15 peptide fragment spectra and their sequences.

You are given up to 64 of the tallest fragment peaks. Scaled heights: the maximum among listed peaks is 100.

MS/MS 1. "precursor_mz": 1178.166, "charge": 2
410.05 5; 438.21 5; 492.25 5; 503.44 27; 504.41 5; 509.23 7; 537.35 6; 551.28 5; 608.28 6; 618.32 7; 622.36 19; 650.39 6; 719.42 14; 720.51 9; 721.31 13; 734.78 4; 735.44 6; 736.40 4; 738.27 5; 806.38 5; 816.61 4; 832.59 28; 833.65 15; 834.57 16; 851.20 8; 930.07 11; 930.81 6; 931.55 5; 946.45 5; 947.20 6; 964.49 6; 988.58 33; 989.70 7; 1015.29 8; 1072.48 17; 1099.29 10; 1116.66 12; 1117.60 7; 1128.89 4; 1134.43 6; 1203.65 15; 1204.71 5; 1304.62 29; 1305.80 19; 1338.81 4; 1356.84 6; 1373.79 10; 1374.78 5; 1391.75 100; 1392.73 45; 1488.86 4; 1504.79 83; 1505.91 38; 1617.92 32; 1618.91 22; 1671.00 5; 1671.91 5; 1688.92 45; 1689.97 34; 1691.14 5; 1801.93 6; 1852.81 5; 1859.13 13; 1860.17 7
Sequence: VLNGLGIAIISTSQGVLTDKEAR
Probability: 99%
Competing matches: none
Cleavages seen: 18 of 22
Ions assigned: 503.44: y4, 618.32: y5, 719.42: y6, 832.59: y7, 931.55: y8, 988.58: y9, 1116.66: y10, 1203.65: y11, 1304.62: y12, 1391.75: y13, 1504.79: y14, 1617.92: y15, 1688.92: y16, 1801.93: y17, 1859.13: y18, 930.07: y18^2+, 1015.29: y20^2+, 1072.48: y21^2+, 1128.89: y22^2+, 1373.79: y13-H2O, 1671.00: y16-H2O, 1671.91: y16-NH3, 537.35: b6-NH3, 650.39: b7-NH3, 834.57: b9-NH3, 504.41: y4 13C, 989.70: y9 13C, 1117.60: y10 13C, 1204.71: y11 13C, 1305.80: y12 13C, 1392.73: y13 13C, 1505.91: y14 13C, 1618.91: y15 13C, 1689.97: y16 13C, 1860.17: y18 13C

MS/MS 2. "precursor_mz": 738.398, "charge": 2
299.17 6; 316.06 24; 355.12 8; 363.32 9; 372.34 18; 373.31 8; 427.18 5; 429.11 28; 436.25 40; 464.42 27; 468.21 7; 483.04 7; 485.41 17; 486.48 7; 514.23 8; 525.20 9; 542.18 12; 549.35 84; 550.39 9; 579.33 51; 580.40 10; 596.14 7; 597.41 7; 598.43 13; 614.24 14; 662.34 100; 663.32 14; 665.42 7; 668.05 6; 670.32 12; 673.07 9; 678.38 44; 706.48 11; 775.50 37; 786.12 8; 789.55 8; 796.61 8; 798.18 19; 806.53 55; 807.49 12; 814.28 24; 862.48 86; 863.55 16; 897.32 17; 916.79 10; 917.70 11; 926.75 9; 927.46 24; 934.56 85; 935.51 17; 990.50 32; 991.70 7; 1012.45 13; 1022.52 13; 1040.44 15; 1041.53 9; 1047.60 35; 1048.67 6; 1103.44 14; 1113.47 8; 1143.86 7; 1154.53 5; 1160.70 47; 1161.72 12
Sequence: ISGDLQSIILNM(ox)R
Probability: 99%
Competing matches: none
Cleavages seen: 8 of 12
Ions assigned: 436.25: y3, 549.35: y4, 662.34: y5, 775.50: y6, 862.48: y7, 990.50: y8, 1103.44: y9, 614.24: b6, 814.28: b8, 927.46: b9, 1040.44: b10, 1154.53: b11, 355.12: b4-H2O, 468.21: b5-H2O, 596.14: b6-H2O, 597.41: b6-NH3, 1022.52: b10-H2O, 550.39: y4 13C, 663.32: y5 13C, 863.55: y7 13C, 991.70: y8 13C, 1041.53: b10 13C

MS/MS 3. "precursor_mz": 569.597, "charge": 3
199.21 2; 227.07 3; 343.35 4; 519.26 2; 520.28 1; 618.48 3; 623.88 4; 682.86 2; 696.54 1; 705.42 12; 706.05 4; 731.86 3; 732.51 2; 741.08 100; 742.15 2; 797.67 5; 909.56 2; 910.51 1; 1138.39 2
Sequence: LLAYSTHSDC(cam)TDPAR
Probability: 90%
Competing matches: none
Cleavages seen: 5 of 14
Ions assigned: 343.35: y3, 623.88: y11^2+, 705.42: y12^2+, 741.08: y13^2+, 797.67: y14^2+, 227.07: b2, 199.21: a2

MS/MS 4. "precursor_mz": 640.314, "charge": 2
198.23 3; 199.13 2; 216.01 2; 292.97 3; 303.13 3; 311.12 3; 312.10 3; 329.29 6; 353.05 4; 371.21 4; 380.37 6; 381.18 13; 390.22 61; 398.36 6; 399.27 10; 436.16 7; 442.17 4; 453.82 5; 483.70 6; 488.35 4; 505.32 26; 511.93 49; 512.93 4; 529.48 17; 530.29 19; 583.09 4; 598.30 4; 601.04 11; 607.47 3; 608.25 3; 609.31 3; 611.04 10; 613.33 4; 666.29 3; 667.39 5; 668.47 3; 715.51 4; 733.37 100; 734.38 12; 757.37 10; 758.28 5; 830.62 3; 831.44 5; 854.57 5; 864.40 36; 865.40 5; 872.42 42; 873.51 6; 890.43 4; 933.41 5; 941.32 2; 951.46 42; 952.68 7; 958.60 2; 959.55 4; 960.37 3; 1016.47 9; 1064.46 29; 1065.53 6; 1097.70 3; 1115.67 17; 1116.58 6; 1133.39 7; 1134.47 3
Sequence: QSLSMVEDSGVK
Probability: 99%
Competing matches: none
Cleavages seen: 7 of 11
Ions assigned: 303.13: y3, 390.22: y4, 505.32: y5, 733.37: y7, 864.40: y8, 951.46: y9, 1064.46: y10, 216.01: b2, 329.29: b3, 890.43: b8, 933.41: y9-H2O, 198.23: b2-H2O, 311.12: b3-H2O, 312.10: b3-NH3, 399.27: b4-NH3, 530.29: b5-NH3, 757.37: b7-H2O, 872.42: b8-H2O, 1016.47: b10-H2O, 734.38: y7 13C, 865.40: y8 13C, 1065.53: y10 13C

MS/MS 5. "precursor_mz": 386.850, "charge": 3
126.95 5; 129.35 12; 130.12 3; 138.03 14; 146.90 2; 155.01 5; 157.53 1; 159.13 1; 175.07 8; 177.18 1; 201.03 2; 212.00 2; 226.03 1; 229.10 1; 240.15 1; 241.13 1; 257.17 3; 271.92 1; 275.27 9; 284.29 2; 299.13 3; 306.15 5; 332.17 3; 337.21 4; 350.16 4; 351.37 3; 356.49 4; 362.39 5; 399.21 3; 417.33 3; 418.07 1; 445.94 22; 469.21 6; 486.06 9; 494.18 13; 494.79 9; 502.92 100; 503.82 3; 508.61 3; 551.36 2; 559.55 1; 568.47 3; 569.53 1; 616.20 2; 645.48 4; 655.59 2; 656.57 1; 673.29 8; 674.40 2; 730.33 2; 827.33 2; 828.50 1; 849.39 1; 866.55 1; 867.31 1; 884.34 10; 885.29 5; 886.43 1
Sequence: GPNGC(cam)PWDKK
Probability: 99%
Competing matches: none
Cleavages seen: 5 of 9
Ions assigned: 275.27: y2, 673.29: y5, 337.21: y5^2+, 417.33: y6^2+, 445.94: y7^2+, 502.92: y8^2+, 155.01: b2, 486.06: b5, 884.34: b8, 257.17: y2-H2O, 126.95: a2, 138.03: y2^2+ or b2-NH3, 494.18: y8-NH3^2+ or y8-H2O^2+, 674.40: y5 13C, 885.29: b8 13C

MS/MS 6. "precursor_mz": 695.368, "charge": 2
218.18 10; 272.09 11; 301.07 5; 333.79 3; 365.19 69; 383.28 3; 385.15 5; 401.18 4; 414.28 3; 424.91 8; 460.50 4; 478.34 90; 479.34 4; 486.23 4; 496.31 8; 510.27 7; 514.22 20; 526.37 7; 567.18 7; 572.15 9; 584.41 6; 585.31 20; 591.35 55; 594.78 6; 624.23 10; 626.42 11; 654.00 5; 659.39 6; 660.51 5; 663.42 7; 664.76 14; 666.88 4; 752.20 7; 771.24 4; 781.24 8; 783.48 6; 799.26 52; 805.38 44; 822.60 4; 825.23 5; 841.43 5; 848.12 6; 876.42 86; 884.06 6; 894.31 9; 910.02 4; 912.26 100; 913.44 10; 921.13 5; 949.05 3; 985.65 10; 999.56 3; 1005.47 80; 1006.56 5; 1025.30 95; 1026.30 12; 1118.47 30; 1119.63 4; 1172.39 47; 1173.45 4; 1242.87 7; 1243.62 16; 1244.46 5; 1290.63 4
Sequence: AAEIEADVILM(ox)AK
Probability: 99%
Competing matches: none
Cleavages seen: 10 of 12
Ions assigned: 218.18: y2, 365.19: y3, 478.34: y4, 591.35: y5, 805.38: y7, 876.42: y8, 1005.47: y9, 1118.47: y10, 624.23: y11^2+, 272.09: b3, 385.15: b4, 514.22: b5, 585.31: b6, 799.26: b8, 912.26: b9, 1025.30: b10, 1172.39: b11, 1243.62: b12, 496.31: b5-H2O, 567.18: b6-H2O, 781.24: b8-H2O, 894.31: b9-H2O, 486.23: a5, 479.34: y4 13C, 913.44: b9 13C, 1006.56: y9 13C, 1026.30: b10 13C, 1119.63: y10 13C, 1173.45: b11 13C, 1244.46: b12 13C

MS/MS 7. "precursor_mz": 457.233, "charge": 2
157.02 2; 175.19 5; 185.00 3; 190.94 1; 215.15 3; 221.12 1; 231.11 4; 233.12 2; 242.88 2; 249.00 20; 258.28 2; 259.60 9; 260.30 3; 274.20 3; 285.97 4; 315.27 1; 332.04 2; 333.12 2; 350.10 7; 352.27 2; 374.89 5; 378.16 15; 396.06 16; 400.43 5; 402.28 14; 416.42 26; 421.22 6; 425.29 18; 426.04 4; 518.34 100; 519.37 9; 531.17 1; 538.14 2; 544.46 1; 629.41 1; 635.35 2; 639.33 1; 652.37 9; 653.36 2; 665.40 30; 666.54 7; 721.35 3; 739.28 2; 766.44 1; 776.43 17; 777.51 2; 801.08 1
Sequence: M(ox)TFPFVR
Probability: 99%
Competing matches: none
Cleavages seen: 5 of 6
Ions assigned: 175.19: y1, 274.20: y2, 421.22: y3, 518.34: y4, 259.60: y4^2+, 665.40: y5, 333.12: y5^2+, 249.00: b2, 396.06: b3, 231.11: b2-H2O, 378.16: b3-H2O, 721.35: b6-H2O, 221.12: a2, 519.37: y4 13C, 666.54: y5 13C

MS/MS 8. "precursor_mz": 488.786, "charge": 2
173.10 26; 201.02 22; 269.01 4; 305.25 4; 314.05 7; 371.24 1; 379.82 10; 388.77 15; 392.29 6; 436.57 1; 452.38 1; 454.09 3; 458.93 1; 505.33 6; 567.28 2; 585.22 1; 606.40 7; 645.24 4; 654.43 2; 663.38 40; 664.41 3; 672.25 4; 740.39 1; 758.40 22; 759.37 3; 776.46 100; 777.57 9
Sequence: SILGTISSAK
Probability: 99%
Competing matches: none
Cleavages seen: 6 of 9
Ions assigned: 305.25: y3, 392.29: y4, 505.33: y5, 606.40: y6, 663.38: y7, 776.46: y8, 388.77: y8^2+, 201.02: b2, 314.05: b3, 371.24: b4, 672.25: b7, 645.24: y7-H2O, 758.40: y8-H2O, 379.82: y8-H2O^2+, 454.09: b5-H2O, 567.28: b6-H2O, 654.43: b7-H2O, 173.10: a2, 664.41: y7 13C, 777.57: y8 13C

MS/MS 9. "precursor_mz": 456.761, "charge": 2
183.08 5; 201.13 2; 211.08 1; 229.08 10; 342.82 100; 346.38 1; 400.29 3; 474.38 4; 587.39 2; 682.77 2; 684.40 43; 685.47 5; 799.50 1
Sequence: IDPIQQAK
Probability: 99%
Competing matches: none
Cleavages seen: 5 of 7
Ions assigned: 346.38: y3, 474.38: y4, 587.39: y5, 684.40: y6, 342.82: y6^2+, 799.50: y7, 400.29: y7^2+, 229.08: b2, 211.08: b2-H2O, 685.47: y6 13C

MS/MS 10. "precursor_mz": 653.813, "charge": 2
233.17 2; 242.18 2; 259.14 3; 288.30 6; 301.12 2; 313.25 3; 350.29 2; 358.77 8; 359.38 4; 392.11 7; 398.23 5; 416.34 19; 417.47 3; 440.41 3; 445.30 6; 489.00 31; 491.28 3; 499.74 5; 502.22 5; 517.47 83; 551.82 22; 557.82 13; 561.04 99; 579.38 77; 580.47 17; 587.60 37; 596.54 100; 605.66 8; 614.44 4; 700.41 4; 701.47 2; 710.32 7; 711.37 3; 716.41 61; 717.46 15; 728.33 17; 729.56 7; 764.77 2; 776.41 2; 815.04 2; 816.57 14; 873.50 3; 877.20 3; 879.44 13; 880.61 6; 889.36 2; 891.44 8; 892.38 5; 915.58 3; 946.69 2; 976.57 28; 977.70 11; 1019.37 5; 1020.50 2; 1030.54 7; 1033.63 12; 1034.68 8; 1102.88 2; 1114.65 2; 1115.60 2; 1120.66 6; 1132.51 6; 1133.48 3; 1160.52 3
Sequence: DASGPYHYQLR
Probability: 99%
Competing matches: none
Cleavages seen: 10 of 10
Ions assigned: 288.30: y2, 416.34: y3, 579.38: y4, 716.41: y5, 358.77: y5^2+, 879.44: y6, 440.41: y6^2+, 976.57: y7, 489.00: y7^2+, 1033.63: y8, 517.47: y8^2+, 1120.66: y9, 561.04: y9^2+, 596.54: y10^2+, 728.33: b7, 891.44: b8, 1019.37: b9, 1132.51: b10, 398.23: y3-H2O, 551.82: y9-H2O^2+, 587.60: y10-H2O^2+, 313.25: b4-H2O, 710.32: b7-H2O, 873.50: b8-H2O, 1114.65: b10-H2O, 557.82: b10-H2O^2+, 700.41: a7, 417.47: y3 13C, 580.47: y4 13C, 711.37: b7-H2O 13C, 717.46: y5 13C, 880.61: y6 13C, 892.38: b8 13C, 977.70: y7 13C, 1020.50: b9 13C, 1034.68: y8 13C, 1133.48: b10 13C

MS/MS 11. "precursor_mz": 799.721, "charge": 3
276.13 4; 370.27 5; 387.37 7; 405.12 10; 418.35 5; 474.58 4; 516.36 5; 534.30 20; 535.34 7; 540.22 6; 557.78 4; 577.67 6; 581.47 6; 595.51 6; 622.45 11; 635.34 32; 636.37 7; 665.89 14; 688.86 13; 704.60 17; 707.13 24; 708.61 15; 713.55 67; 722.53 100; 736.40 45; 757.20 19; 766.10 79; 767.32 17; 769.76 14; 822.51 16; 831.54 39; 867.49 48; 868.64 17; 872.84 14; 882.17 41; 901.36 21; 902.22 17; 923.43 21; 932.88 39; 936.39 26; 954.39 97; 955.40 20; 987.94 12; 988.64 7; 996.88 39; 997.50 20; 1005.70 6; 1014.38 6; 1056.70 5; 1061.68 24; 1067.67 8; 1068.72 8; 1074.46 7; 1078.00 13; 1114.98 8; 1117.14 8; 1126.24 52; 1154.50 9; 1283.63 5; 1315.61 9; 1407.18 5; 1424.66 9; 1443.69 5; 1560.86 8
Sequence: KQIPNPTTSFESISMTTEEEK
Probability: 99%
Competing matches: none
Cleavages seen: 13 of 20
Ions assigned: 276.13: y2, 405.12: y3, 534.30: y4, 635.34: y5, 736.40: y6, 867.49: y7, 954.39: y8, 1067.67: y9, 1154.50: y10, 577.67: y10^2+, 1283.63: y11, 1014.38: y18^2+, 370.27: b3, 581.47: b5, 557.78: b10^2+, 622.45: b11^2+, 665.89: b12^2+, 1443.69: b13, 722.53: b13^2+, 766.10: b14^2+, 831.54: b15^2+, 882.17: b16^2+, 932.88: b17^2+, 996.88: b18^2+, 1061.68: b19^2+, 1126.24: b20^2+, 387.37: y3-H2O, 516.36: y4-H2O, 936.39: y8-H2O, 1005.70: y18-H2O^2+, 713.55: b13-H2O^2+, 822.51: b15-H2O^2+, 923.43: b17-H2O^2+, 987.94: b18-H2O^2+, 1117.14: b20-H2O^2+, 535.34: y4 13C, 636.37: y5 13C, 868.64: y7 13C, 955.40: y8 13C

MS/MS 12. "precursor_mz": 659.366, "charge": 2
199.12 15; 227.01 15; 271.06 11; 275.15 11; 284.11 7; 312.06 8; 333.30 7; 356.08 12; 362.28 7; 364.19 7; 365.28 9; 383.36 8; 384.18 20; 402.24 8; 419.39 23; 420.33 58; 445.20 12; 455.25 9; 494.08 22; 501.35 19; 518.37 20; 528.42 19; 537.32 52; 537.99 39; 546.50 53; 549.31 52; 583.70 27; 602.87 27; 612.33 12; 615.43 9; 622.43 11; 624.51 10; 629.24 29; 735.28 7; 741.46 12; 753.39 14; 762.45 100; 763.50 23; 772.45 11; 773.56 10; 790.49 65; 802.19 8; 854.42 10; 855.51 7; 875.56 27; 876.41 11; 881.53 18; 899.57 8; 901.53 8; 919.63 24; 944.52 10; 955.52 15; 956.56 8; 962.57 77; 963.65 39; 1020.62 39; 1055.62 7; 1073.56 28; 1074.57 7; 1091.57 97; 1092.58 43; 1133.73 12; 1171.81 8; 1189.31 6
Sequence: LLESIDEVSGKK
Probability: 99%
Competing matches: none
Cleavages seen: 9 of 11
Ions assigned: 275.15: y2, 419.39: y4, 518.37: y5, 762.45: y7, 875.56: y8, 962.57: y9, 1091.57: y10, 546.50: y10^2+, 602.87: y11^2+, 899.57: b8, 1171.81: b11, 402.24: y4-NH3, 501.35: y5-NH3, 944.52: y9-H2O, 1073.56: y10-H2O, 881.53: b8-H2O, 528.42: a5, 772.45: a7, 763.50: y7 13C, 876.41: y8 13C, 963.65: y9 13C, 1092.58: y10 13C

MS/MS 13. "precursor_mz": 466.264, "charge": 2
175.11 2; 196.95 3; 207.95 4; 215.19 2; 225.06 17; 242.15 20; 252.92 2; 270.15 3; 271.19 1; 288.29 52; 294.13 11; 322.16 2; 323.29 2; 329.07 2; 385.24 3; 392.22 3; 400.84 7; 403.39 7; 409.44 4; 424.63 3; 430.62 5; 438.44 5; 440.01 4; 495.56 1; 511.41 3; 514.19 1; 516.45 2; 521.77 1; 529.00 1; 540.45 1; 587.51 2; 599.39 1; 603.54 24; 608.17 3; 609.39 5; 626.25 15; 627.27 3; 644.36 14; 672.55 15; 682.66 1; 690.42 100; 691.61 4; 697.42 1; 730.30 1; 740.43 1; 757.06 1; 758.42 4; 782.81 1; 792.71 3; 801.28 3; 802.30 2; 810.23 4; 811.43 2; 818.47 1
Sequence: LQSSLDLR
Probability: 99%
Competing matches: none
Cleavages seen: 5 of 7
Ions assigned: 175.11: y1, 288.29: y2, 403.39: y3, 603.54: y5, 690.42: y6, 242.15: b2, 644.36: b6, 270.15: y2-H2O, 385.24: y3-H2O, 225.06: b2-NH3, 511.41: b5-H2O, 626.25: b6-H2O, 691.61: y6 13C

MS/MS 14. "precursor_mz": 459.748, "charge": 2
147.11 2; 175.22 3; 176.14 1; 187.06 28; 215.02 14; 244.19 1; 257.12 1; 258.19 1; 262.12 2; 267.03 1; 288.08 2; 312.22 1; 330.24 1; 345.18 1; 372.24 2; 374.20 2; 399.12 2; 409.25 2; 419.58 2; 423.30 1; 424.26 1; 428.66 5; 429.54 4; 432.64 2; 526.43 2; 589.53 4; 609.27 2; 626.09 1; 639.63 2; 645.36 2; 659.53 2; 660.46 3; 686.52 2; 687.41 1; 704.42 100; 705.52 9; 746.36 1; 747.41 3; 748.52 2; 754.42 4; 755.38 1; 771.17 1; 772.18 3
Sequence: TIDQSVQK
Probability: 98%
Competing matches: none
Cleavages seen: 4 of 7
Ions assigned: 374.20: y3, 589.53: y5, 704.42: y6, 215.02: b2, 772.18: b7, 754.42: b7-H2O, 187.06: a2, 705.52: y6 13C

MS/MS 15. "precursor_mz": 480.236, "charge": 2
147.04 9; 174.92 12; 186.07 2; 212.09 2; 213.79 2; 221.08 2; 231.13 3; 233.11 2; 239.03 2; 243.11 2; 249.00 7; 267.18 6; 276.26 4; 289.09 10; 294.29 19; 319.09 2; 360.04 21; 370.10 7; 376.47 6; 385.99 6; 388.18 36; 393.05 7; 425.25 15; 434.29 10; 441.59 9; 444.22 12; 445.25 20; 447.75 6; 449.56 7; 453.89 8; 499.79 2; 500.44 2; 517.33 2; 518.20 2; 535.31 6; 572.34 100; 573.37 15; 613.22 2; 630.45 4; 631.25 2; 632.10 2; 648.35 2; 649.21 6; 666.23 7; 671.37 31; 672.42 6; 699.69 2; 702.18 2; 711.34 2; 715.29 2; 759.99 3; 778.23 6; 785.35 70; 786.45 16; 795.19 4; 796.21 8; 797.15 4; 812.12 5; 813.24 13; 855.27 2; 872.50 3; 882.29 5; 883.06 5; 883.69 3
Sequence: SSNVFMFK
Probability: 99%
Competing matches: none
Cleavages seen: 7 of 7
Ions assigned: 294.29: y2, 425.25: y3, 572.34: y4, 671.37: y5, 785.35: y6, 872.50: y7, 174.92: b2, 289.09: b3, 388.18: b4, 535.31: b5, 666.23: b6, 813.24: b7, 370.10: b4-H2O, 648.35: b6-H2O, 649.21: b6-NH3, 147.04: a2 or y1, 573.37: y4 13C, 672.42: y5 13C, 786.45: y6 13C

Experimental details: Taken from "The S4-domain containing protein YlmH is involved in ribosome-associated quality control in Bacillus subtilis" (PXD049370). Taxon: Bacillus subtilis subsp. subtilis str. 168. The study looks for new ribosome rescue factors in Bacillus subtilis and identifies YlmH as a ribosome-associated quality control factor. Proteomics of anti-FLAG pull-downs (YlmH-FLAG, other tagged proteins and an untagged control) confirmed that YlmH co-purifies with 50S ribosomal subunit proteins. The protease here was trypsin. Mass spectrometer: Q Exactive Plus. Low-resolution MS/MS; allow 0.5 m/z on fragment masses.